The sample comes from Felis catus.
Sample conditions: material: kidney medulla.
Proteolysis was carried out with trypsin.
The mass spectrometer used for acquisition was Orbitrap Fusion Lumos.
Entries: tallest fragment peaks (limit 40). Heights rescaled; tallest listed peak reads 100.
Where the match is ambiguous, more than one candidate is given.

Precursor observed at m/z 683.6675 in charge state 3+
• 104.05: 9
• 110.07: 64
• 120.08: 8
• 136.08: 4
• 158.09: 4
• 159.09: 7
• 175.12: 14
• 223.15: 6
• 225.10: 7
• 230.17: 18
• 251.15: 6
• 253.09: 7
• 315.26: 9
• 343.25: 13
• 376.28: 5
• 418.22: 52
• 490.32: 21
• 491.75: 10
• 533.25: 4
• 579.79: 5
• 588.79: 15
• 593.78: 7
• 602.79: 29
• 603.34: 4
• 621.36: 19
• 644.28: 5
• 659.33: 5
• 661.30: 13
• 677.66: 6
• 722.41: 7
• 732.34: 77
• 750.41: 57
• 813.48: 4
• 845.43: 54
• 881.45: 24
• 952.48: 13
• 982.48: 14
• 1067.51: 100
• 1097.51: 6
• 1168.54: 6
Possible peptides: {"[TMT6plex]-LFMEMADHLAQDGWR": "99%"}
PTMs: a TMT 6/10/11-plex tag on the N-terminus
Elemental formula: C88[13C]4H138N23[15N]O25S2
Precursor error: -0.2 ppm
Matched intensity: 95%
From protein: Alpha-galactosidase (NAGA, A0ABI7ZHI5)
Protein positions: 54-68
Order taken from the database: G13-W14
Ions assigned: 175.12 (y1); 418.22 (y3); 533.25 (y4); 661.30 (y5); 732.34 (y6); 845.43 (y7); 982.48 (y8); 491.75 (y8^2); 1097.51 (y9); 1168.54 (y10); 343.25 (b1); 490.32 (b2); 621.36 (b3); 750.41 (b4); 881.45 (b5); 952.48 (b6); 1067.51 (b7); 602.79 (b8^2); 659.33 (b9^2); 158.09 (y1-NH3); 644.28 (y5-NH3); 593.78 (b8-H2O^2); 315.26 (a1); 722.41 (a4); 677.66 (precursor-H2O^3); 223.15 (internal HL-CO); 225.10 (internal DH-CO); 251.15 (internal HL); 253.09 (internal DH); 104.05 (Imm-M); 110.07 (Imm-H); 120.08 (Imm-F); 159.09 (Imm-W); 230.17 (tag ion)